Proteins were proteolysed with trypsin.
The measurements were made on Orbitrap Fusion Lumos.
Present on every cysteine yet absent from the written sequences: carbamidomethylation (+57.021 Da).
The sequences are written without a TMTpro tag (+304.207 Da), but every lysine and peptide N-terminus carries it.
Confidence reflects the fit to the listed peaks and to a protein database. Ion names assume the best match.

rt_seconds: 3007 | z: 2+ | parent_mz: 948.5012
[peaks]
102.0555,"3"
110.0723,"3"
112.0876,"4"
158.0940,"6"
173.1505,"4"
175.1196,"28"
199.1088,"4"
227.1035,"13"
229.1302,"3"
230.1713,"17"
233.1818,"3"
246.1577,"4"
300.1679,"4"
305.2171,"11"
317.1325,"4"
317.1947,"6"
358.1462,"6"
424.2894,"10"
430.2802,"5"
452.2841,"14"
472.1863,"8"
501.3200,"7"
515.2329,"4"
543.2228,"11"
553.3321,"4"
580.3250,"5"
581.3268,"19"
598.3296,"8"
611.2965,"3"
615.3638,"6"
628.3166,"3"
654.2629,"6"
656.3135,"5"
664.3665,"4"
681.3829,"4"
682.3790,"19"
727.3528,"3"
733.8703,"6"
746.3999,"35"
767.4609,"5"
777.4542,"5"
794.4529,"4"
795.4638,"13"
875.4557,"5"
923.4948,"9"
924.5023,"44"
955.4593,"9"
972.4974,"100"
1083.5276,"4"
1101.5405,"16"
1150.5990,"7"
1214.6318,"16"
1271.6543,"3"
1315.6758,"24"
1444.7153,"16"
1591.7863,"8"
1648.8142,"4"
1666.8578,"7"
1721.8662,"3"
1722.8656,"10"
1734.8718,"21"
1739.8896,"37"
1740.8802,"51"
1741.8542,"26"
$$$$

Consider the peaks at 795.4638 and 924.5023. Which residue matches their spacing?
Taking the difference yields 129.0385, in agreement with glutamate (E), residue mass 129.0426.

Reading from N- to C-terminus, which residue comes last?
Arginine, i.e. R.

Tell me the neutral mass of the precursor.
1894.988 Da, calculated as (m/z − 1.00728) × 2.

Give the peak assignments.
175.1196 is y1, 246.1577 is y2, 317.1947 is y3, 430.2802 is y4, 501.3200 is y5, 615.3638 is y6, 746.3999 is y7, 875.4557 is y8, 972.4974 is y9, 1101.5405 is y10, 1214.6318 is y11, 1315.6758 is y12, 1444.7153 is y13, 452.2841 is b1, 581.3268 is b2, 682.3790 is b3, 795.4638 is b4, 924.5023 is b5, 1150.5990 is b7, 1721.8662 is b13, 158.0940 is y1-NH3, 229.1302 is y2-NH3, 300.1679 is y3-NH3, 598.3296 is y6-NH3, 955.4593 is y9-NH3, 1083.5276 is y10-H2O, 664.3665 is b3-H2O, 777.4542 is b4-H2O, 424.2894 is a1, 553.3321 is a2, 767.4609 is a4, 199.1088 is internal-EP-CO, 227.1035 is internal-EP, 358.1462 is internal-PEM, 472.1863 is internal-PEMN, 543.2228 is internal-PEMNA, 656.3135 is internal-PEMNAL, 102.0555 is imm(E), 112.0876 is imm(R-NH3), 305.2171 is whole tag

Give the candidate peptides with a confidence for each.
FETLEPEMNALAAR
Confidence in the match: 0.99

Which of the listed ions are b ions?
b1, b2, b3, b4, b5, b7 and b13.

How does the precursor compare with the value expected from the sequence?
We calculate m/z 948.4964, so the error is +5.0 ppm.

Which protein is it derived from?
Spectrin beta chain (Sptbn2, Q68FG2), residues 894 to 907.

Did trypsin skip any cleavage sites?
Count: 0.